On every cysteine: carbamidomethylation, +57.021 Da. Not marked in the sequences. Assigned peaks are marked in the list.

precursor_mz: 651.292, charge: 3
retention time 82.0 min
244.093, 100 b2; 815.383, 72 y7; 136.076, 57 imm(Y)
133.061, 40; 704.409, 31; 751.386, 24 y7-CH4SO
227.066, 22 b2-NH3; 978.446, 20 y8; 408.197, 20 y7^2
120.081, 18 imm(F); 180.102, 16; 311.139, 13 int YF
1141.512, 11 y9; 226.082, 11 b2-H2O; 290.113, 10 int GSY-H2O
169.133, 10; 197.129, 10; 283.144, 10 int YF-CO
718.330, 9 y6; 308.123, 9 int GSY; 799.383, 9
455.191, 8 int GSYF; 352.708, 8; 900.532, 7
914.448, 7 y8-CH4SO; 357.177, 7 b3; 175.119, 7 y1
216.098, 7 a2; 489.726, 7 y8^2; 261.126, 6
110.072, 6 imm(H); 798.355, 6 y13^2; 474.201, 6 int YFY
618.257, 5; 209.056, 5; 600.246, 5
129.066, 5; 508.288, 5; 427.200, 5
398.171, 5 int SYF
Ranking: {"DQIGSYFYYPSTAM[Oxidation]HR": "highly likely, 90%"}
Modifications: oxidation on M14 | Formula: C88H122N22O27S | Calculated monoisotopic mass: 1950.8570 Da | Explained intensity: 74% | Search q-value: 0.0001

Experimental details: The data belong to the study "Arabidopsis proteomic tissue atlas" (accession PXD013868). Source species: Arabidopsis thaliana. Recorded for this sample: strain: Columbia-0; genotype: wild type. Protease for the digest: trypsin. Fragmentation was carried out by HCD, with Q Exactive HF as the instrument.